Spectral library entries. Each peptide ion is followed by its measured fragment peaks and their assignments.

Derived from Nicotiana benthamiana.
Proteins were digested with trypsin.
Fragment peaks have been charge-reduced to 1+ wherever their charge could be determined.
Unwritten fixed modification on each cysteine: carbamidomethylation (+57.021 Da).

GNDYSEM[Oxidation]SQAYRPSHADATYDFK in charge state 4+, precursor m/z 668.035
110.072  9 (immonium H)
115.050  5
120.081  10 (immonium F)
127.050  30
129.102  23 (y1-18)
130.065  7
130.086  10 (y1-17)
136.076  57 (immonium Y)
147.113  20 (y1)
155.045  24 (b2-17)
172.072  48 (b2)
175.119  5
189.087  10 (SE-28 internal)
206.063  7
212.973  7
217.082  12 (SE internal)
230.077  6 (ND internal)
246.156  6
251.103  36 (YS internal)
269.088  8 (b3-18)
270.072  22 (b3-17)
276.171  7 (y2-18)
279.098  9 (DY internal)
287.099  50 (b3)
294.181  100 (y2)
348.119  5
364.117  6 (SEM[Oxidation] internal)
387.130  22
405.140  46
409.208  5 (y3)
422.167  8
503.257  5
560.279  29
659.350  12
744.356  12 (y6)
791.416  6
842.509  7
859.384  14 (y7)
930.422  16 (y8)
1251.563  10 (y11)
1407.667  10 (y12)
1563.684  10
1570.729  20 (y13)
1641.767  41 (y14)
1710.720  14
1751.800  6 (y15-18)
1769.825  20 (y15)
1856.857  55 (y16)
1862.792  11
1926.792  32
1939.896  25 (y17-64)
2000.852  14
2002.885  36
2050.929  5
2068.935  7 (y18-64)
2089.855  7
2114.924  15 (y18-18)
2132.938  19 (y18)
2155.968  24 (y19-64)
2165.934  5
2201.956  11 (y19-18)
2219.967  65 (y19)
2383.031  14 (y20)
2498.056  7 (y21)
Certainty: 0.99

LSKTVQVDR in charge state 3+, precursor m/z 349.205
101.071  5 (immonium Q)
110.072  1
112.087  1 (immonium R-17)
115.087  1
116.071  1
125.107  1
129.066  1
129.102  100
130.086  2
147.113  2
155.118  2
158.092  2 (y1-17)
171.113  3
173.128  10 (a2)
175.119  30 (y1)
181.097  1
183.113  3 (b2-18)
196.108  1
198.124  7 (SK-18 internal)
199.108  3
201.123  4 (b2)
213.338  2
213.344  5
216.134  33 (SK internal)
226.118  2
228.134  1 (VQ internal)
251.150  2
255.145  4
273.119  2 (y2-17)
277.122  2
290.146  11 (y2)
299.171  4 (SKT-18 internal)
301.792  1
317.182  6 (SKT internal)
329.182  1 (TVQ internal)
329.218  1 (b3)
357.213  1
370.244  2
379.209  1
388.255  5
389.214  26 (y3)
398.239  1
416.250  3 (SKTV internal)
430.266  1 (b4)
499.262  2 (y4-18)
500.246  9 (y4-17)
501.339  3
511.324  1 (b5-18)
517.273  26 (y4)
523.287  2
528.291  2
541.298  1
581.305  4
616.341  25 (y5)
673.363  2
682.351  1
699.379  8 (y6-18)
700.360  13 (y6-17)
717.389  88 (y6)
830.462  1
843.423  1
845.483  4 (y7)
914.506  3 (y8-18)
932.515  11 (y8)
Certainty: 0.99

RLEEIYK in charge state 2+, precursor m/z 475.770
101.071  5
102.055  5 (immonium E)
110.072  5
120.081  5
129.102  49 (y1-18)
130.086  31 (y1-17)
131.082  4
136.076  66 (immonium Y)
147.044  3
147.113  49 (y1)
158.092  2
159.076  5
169.097  4
173.056  3
175.119  9
186.124  3
187.108  24
201.123  3
204.134  16
215.103  6
230.077  2
234.145  4
244.093  2
247.108  3
254.150  3
275.102  3
288.203  8
292.165  5 (y2-18)
310.176  27 (y2)
317.218  8
318.144  2
333.188  4
343.161  3
346.140  4
381.180  3
399.235  5 (b3)
404.250  2
423.260  4 (y3)
457.277  4
494.264  7
500.284  5 (a4)
519.267  7
528.278  60 (b4)
566.257  4
577.294  5
607.349  4
613.367  16 (a5)
620.315  6
624.335  3 (b5-17)
635.293  4
641.362  67 (b5)
717.396  2
718.381  2
724.363  4
734.332  3
735.334  14
776.430  29 (a6)
804.425  41 (b6)
822.434  6
850.433  5
933.504  4
950.531  100 (precursor)
1168.672  4
1267.741  3
Certainty: 0.85

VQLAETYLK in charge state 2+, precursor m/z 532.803
102.055  3 (immonium E)
110.072  2
117.103  40
120.081  5
123.081  2
129.102  11 (y1-18)
130.086  5 (y1-17)
136.076  5 (immonium Y)
147.113  12 (y1)
157.134  3 (LA-28 internal)
159.113  8
170.118  3
171.949  2
172.990  2
173.129  2
175.119  2
183.113  2
185.128  3 (LA internal)
187.108  2
194.081  7
197.129  6
199.181  2
200.139  5 (a2)
201.087  2 (AE internal)
201.123  2
211.108  27 (b2-17)
211.944  2
213.321  2
213.331  10
213.342  8
213.347  8
214.155  3 (QL-28 internal)
228.134  68 (b2)
242.150  2 (QL internal)
244.165  4
260.197  7 (y2)
265.118  3 (TY internal)
284.124  2 (AET-18 internal)
290.968  3
297.963  100
302.134  4 (AET internal)
314.171  2 (LAE internal)
341.218  5 (b3)
376.150  2 (ETY-18 internal)
394.161  2 (ETY internal)
397.208  4
415.219  2 (LAET internal)
423.260  8 (y3)
447.188  3
465.199  2 (AETY internal)
474.264  4 (y8-18(2+))
508.241  2
524.308  16 (y4)
550.288  3
560.272  8
578.282  6
653.351  11 (y5)
671.304  3
673.356  2
724.388  37 (y6)
819.293  2
837.472  97 (y7)
948.504  18 (y8-17)
965.530  5 (y8)
Certainty: 0.99

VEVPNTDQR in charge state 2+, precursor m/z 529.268
101.071  1 (immonium Q)
102.055  2 (immonium E)
112.087  2 (immonium R-17)
129.102  1
136.076  3
169.134  1
175.119  4 (y1)
183.113  1
201.123  27 (a2)
212.103  2 (PN internal)
213.226  4
216.098  4 (NT internal)
229.118  82 (b2)
286.150  1 (y2-17)
303.177  22 (y2)
328.186  5 (b3)
428.177  5 (PNTD internal)
446.181  1
490.237  2
519.252  4 (y4)
545.304  2
596.201  1
603.320  2
633.295  8 (y5)
674.347  1
713.321  3 (y6-17)
730.348  100 (y6)
771.399  3
794.266  1
829.416  20 (y7)
844.464  2
887.229  1
958.458  3 (y8)
Certainty: 0.99

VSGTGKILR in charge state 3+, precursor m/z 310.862
101.060  6
102.055  3
112.087  3 (immonium R-17)
113.071  7
116.071  3
117.066  13 (SG-28 internal)
120.081  15
129.102  48
130.086  13
131.082  8 (GT-28 internal)
136.076  8
141.066  4 (GT-18 internal)
141.102  4
145.061  16 (SG internal)
147.113  21
153.102  6
158.093  4 (y1-17)
159.077  7 (GT internal)
159.113  22 (a2)
160.043  3
171.113  17
172.989  4
173.128  5
175.119  39 (y1)
184.072  3
186.124  18 (GK internal)
187.108  8 (b2)
199.108  7
200.103  9
214.287  4
214.294  10
217.134  10
218.036  3
218.113  3
228.098  4 (SGT-18 internal)
238.998  3
239.095  4
240.134  4
245.128  8
246.108  7 (SGT internal)
249.124  3
258.145  11
276.155  15
285.119  4
288.203  27 (y2)
293.705  5 (y5(2+))
335.224  8 (y6-18(2+))
346.176  3
374.171  12
392.181  5
401.287  63 (y3)
423.224  44
520.277  100
526.298  3
529.382  21 (y4)
544.309  5
569.377  5 (y5-17)
586.404  87 (y5)
657.394  3
687.451  35 (y6)
726.461  8 (y7-18)
744.472  18 (y7)
813.494  20 (y8-18)
831.504  49 (y8)
Certainty: 0.99